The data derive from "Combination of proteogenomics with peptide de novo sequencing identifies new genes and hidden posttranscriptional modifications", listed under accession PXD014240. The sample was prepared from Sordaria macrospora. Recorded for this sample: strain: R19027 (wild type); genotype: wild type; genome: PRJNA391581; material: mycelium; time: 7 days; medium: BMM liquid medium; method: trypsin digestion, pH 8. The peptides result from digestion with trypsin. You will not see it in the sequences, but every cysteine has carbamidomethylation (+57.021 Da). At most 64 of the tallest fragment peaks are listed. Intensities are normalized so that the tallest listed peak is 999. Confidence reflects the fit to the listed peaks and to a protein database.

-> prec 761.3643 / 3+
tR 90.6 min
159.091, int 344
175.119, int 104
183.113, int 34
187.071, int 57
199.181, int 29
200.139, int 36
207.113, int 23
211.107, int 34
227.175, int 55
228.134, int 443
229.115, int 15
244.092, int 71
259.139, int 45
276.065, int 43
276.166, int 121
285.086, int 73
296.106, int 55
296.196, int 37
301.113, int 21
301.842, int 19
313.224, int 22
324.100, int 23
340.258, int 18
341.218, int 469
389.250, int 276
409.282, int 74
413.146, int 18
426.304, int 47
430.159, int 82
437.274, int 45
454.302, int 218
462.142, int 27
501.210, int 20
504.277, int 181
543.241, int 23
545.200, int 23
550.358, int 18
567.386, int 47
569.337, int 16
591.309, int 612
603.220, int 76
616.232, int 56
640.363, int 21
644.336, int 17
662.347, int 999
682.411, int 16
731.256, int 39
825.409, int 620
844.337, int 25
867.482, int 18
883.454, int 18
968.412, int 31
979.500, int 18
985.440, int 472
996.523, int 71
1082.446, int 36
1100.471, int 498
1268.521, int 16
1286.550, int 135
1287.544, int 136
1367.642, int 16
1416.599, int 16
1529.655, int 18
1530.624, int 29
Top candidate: LNLLLDAGGEWDCYASDITR
Probability: 0.99
Elemental formula: C99H152N26O34S; Calculated monoisotopic mass: 2281.0685 Da; Precursor mass error: +1.1 ppm; Matched intensity: 88%; Protein: Xaa-Pro aminopeptidase (SMACR_04549, A0A8S8ZHE1); Order taken from the database: L1-N2, A7-E10
Assigned peaks:
| m/z | ion |
|---|---|
| 159.09 | imm. W |
| 175.12 | y1 |
| 187.07 | int. DA |
| 199.18 | int. LL-CO |
| 200.14 | a2 |
| 211.11 | b2-NH3 |
| 227.18 | int. LL |
| 228.13 | b2 |
| 244.09 | int. DAG |
| 259.14 | y2-NH3 |
| 276.07 | int. DC |
| 276.17 | y2 |
| 296.11 | int. CY-CO |
| 301.11 | int. DAGG |
| 313.22 | a3 |
| 324.10 | int. CY |
| 340.26 | int. LLL |
| 341.22 | b3 |
| 389.25 | y3 |
| 426.30 | a4 |
| 437.27 | b4-NH3 |
| 454.30 | b4 |
| 462.14 | int. WDC |
| 504.28 | y4 |
| 550.36 | b5-NH3 |
| 567.39 | b5 |
| 591.31 | y5 |
| 644.34 | y6-H2O |
| 662.35 | y6 |
| 682.41 | b6 |
| 825.41 | y7 |
| 968.41 | y8-NH3 |
| 979.50 | b10-NH3 |
| 985.44 | y8 |
| 1082.45 | y9-H2O |
| 1100.47 | y9 |
| 1286.55 | y10 |
| 1287.54 | y10 M+1 |